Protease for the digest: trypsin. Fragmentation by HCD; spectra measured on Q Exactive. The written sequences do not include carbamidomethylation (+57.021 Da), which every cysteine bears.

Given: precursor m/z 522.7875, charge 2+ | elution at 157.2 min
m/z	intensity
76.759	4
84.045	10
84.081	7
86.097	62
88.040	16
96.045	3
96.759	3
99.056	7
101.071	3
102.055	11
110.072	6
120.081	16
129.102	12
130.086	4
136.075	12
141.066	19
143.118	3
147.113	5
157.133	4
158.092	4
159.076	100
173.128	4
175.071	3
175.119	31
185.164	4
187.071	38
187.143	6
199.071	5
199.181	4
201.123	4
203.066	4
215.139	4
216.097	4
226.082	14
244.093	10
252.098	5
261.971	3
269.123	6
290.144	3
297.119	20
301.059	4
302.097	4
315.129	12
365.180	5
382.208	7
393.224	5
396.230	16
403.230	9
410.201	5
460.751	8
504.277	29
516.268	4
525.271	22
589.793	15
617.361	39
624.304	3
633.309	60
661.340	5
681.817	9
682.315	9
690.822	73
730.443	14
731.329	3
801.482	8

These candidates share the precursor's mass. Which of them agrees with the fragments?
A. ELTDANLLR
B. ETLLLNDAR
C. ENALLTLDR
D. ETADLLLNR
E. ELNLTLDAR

C = ENALLTLDR. Matching the b and y ions to the spectrum gives 1 for A, 1 for B, 9 for C, 1 for D and 1 for E.

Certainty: 0.99
Marked peaks:
ion	m/z
imm E-18	84.05
imm L/I	86.10
imm D	88.04
a1	102.06
y1-17	158.09
y1	175.12
a2	216.10
b2-18	226.08
b2	244.09
y2	290.14
b3-18	297.12
b3	315.13
y3	403.23
b4-18	410.20
y4	504.28
y5	617.36
y6	730.44
y7	801.48